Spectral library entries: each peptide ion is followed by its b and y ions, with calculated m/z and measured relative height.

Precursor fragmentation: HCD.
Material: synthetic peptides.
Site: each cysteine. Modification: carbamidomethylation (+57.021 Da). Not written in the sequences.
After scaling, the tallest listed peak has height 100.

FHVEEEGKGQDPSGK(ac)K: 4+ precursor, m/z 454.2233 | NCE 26
147.113	11	y1
279.666	52	y5++
285.135	65	b2
317.218	6	y2
374.240	55	y3
384.203	30	b3
386.169	3	b6++
461.272	71	y4
513.246	24	b4
522.278	15	y10++
556.594	2	b15+++
558.325	47	y5
571.267	20	b10++
586.799	3	y11++
628.781	100	b11++
642.288	31	b5
651.320	2	y12++
771.331	8	b6

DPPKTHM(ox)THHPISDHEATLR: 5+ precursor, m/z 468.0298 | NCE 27
175.119	11	y1
213.087	16	b2
288.203	8	y2
363.698	16	y6++
380.200	100	y10+++
389.251	24	y3
400.186	3	b10+++
421.212	3	y7++
425.886	18	y11+++
460.288	58	y4
464.728	29	y8++
471.573	3	y12+++
499.242	8	b13+++
505.255	8	y13+++
521.270	18	y9++
531.245	8	b9++
554.267	16	y14+++
569.796	76	y10++
589.330	29	y5
599.775	5	b10++
599.953	5	y15+++
633.636	29	y16+++
638.326	5	y11++
676.341	8	b6
726.389	3	y6
748.359	8	b13++
928.448	8	y8

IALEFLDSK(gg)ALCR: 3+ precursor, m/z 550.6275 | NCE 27
175.119	7	y1
185.128	53	b2
298.213	6	b3
335.150	21	y2
381.208	6	y5++
424.724	11	y6++
427.255	4	b4
448.234	22	y3
482.237	10	y7++
519.271	39	y4
538.779	14	y8++
574.324	8	b5
612.314	50	y9++
676.835	35	y10++
687.408	2	b6
733.377	100	y11++
761.409	9	y5
768.896	71	y12++
802.435	4	b7
848.441	19	y6
889.467	2	b8
963.468	36	y7
1076.552	15	y8
1131.604	3	b9
1202.642	2	b10
1223.620	11	y9
1352.663	1	y10

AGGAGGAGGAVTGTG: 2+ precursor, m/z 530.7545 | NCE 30
129.066	32	b2
177.087	100	y2
186.087	95	b3
234.108	38	y3
257.124	68	b4
314.146	45	b5
335.156	36	y4
371.167	55	b6
434.225	19	y5
442.204	32	b7
499.226	9	b8
556.247	16	b9
619.305	5	y8
627.284	77	b10
726.353	58	b11
827.401	29	b12
884.422	38	b13

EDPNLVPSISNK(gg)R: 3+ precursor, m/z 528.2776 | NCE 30
175.119	8	y1
245.077	8	b2
309.670	9	y4++
366.212	4	y5++
417.257	3	y2
456.173	7	b4
458.254	96	y7++
507.788	16	y8++
531.300	18	y3
569.257	34	b5
618.332	69	y4
668.325	14	b6
669.878	7	y11++
731.416	19	y5
818.448	24	y6
915.501	100	y7
1014.569	3	y8

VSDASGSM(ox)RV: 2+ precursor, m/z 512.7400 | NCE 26
187.108	42	b2
302.135	33	b3
326.658	4	y6++
362.176	4	y7++
373.172	20	b4
419.690	5	y8++
421.223	5	y3
454.201	12	b9++
460.204	9	b5
463.206	13	y9++
508.255	11	y4
565.276	58	y5
652.308	100	y6
723.345	45	y7
838.372	88	y8
907.394	11	b9
925.404	77	y9

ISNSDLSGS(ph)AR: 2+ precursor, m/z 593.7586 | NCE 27
175.119	17	y1
201.123	49	b2
246.156	24	y2
315.166	17	b3
402.198	23	b4
413.154	9	y3
436.679	11	y8++
470.176	23	y4
493.701	22	y9++
517.225	44	b5
537.217	17	y10++
557.208	94	y5
630.309	11	b6
670.292	51	y6
774.363	65	b8
785.319	62	y7
872.351	76	y8
986.394	83	y9
1073.426	100	y10

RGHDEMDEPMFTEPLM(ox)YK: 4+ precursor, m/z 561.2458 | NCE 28
147.113	2	y1
233.611	1	b4++
298.133	8	b5++
310.176	3	y2
334.178	14	y5++
351.189	3	b3
363.653	2	b6++
421.167	32	b7++
457.212	5	y3
466.216	5	b4
482.864	3	b12+++
485.688	40	b8++
534.214	100	b9++
570.296	4	y4
595.258	5	b5
599.734	20	b10++
667.348	53	y5
673.269	3	b11++
723.792	1	b12++
726.299	6	b6
796.391	8	y6
841.326	6	b7
897.439	14	y7
970.368	16	b8
1044.507	6	y8
1198.462	6	b10

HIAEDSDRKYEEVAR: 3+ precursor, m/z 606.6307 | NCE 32
175.119	7	y1
251.150	27	b2
322.187	1	b3
345.224	3	y3
474.267	4	y4
525.788	11	y8++
566.257	3	b5
626.818	18	y10++
684.331	6	y11++
748.852	6	y12++
766.373	2	y6
768.316	1	b7
784.371	100	y13++
840.913	36	y14++
894.468	3	y7